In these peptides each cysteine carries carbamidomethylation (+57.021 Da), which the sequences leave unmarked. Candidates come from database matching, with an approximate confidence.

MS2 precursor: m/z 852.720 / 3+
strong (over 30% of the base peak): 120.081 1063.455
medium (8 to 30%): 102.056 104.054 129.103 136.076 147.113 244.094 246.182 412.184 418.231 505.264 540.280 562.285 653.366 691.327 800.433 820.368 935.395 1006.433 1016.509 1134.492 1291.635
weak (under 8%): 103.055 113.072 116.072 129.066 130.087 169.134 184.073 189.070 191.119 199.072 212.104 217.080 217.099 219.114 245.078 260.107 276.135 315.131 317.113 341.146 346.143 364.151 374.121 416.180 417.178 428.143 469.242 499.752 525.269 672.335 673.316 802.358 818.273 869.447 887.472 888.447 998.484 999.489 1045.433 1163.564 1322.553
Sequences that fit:
#1 KPNEAIFSEFAGMAGADEEGSGDVK 99%
Modified residues: none; Theoretical neutral mass: 2555.1486 Da; Matched intensity: 87%; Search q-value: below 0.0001; Stretches of unproven order: K1-E4, G22-D23
Ion assignments: imm. E = 102.06, imm. M = 104.05, imm. F = 120.08, internal AG = 129.07, y1-H2O = 129.10, y1-NH3 = 130.09, y1 = 147.11, internal GM = 189.07, internal FA-CO = 191.12, internal PN = 212.10, internal FA = 219.11, internal NE = 244.09, internal DE = 245.08, y2 = 246.18, internal AGM = 260.11, internal FAG = 276.14, internal NEA = 315.13, internal PNE = 341.15, internal FSE-H2O = 346.14, internal FSE = 364.15, internal DEE = 374.12, internal PNEA = 412.18, y4 = 418.23, b4 = 469.24, b9-H2O²⁺ = 499.75, y5 = 505.26, internal PNEAI = 525.27, b5 = 540.28, y6 = 562.29, b6 = 653.37, internal PNEAIF = 672.34, y7-H2O = 673.32, y7 = 691.33, b7 = 800.43, y8-H2O = 802.36, y8 = 820.37, b8-H2O = 869.45, b8 = 887.47, y9 = 935.40, b9-NH3 = 999.49, y10 = 1006.43, b9 = 1016.51, y11 = 1063.46, y12 = 1134.49, b10 = 1163.56, b12 = 1291.64, y14 = 1322.55

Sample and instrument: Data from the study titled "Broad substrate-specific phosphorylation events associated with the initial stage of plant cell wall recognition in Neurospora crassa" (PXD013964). The biological material was derived from Neurospora crassa. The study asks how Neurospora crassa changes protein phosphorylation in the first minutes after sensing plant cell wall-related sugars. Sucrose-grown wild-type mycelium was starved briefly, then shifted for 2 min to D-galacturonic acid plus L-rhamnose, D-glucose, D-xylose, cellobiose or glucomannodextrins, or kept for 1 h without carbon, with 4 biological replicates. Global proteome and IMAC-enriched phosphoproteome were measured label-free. Sample details: strain: FGSC 2489; genotype: wild type; medium: Vogel's salts, pre-grown on 2% sucrose; treatment: D-xylose; dose: 2 mM; time: 2 minute. Digestion was done with trypsin. Mass spectrometer: Q Exactive.